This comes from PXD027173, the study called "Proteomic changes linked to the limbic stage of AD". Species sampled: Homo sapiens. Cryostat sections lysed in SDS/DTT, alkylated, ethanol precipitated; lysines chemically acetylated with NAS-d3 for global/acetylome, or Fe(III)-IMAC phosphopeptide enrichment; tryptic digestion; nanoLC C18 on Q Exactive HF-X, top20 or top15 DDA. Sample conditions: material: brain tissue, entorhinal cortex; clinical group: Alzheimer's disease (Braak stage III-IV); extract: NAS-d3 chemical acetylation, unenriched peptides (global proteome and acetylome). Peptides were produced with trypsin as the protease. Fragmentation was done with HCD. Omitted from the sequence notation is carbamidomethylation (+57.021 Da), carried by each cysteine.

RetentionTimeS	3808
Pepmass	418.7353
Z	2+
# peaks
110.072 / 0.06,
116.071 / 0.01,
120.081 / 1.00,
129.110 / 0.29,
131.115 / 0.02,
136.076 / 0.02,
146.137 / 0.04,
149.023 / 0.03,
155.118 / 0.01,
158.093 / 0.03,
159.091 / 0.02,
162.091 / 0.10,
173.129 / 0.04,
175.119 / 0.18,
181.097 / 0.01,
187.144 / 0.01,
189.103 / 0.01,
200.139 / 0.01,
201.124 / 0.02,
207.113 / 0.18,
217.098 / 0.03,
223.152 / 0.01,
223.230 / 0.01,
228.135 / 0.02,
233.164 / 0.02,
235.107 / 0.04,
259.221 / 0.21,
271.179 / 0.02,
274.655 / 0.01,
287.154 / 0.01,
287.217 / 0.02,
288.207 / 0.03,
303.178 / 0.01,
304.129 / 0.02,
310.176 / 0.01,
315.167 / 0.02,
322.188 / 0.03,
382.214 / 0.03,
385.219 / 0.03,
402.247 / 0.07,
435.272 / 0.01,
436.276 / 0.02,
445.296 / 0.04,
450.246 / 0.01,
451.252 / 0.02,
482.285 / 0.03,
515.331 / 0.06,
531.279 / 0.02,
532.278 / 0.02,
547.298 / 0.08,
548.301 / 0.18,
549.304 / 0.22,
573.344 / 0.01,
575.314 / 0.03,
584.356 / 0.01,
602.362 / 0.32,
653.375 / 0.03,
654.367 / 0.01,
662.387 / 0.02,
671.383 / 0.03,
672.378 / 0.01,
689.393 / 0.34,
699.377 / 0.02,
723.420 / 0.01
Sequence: SFINSIR
Estimated probability: 0.30
Other candidates: SSLNFLR [0.25]
The evidence is split between these peptides.
Measured neutral mass: 835.456 Da
Peak labels for the first candidate: imm. F at 120.081; y5 at 602.362; y1 at 175.119; a2 at 207.113; int. SI-CO at 173.129; b2 at 235.107; b2-H2O at 217.098; y2 at 288.207; y1-NH3 at 158.093; int. SI at 201.124; int. INS at 315.167; y2-NH3 at 271.179; int. IN at 228.135; int. IN-CO at 200.139; y5-H2O at 584.356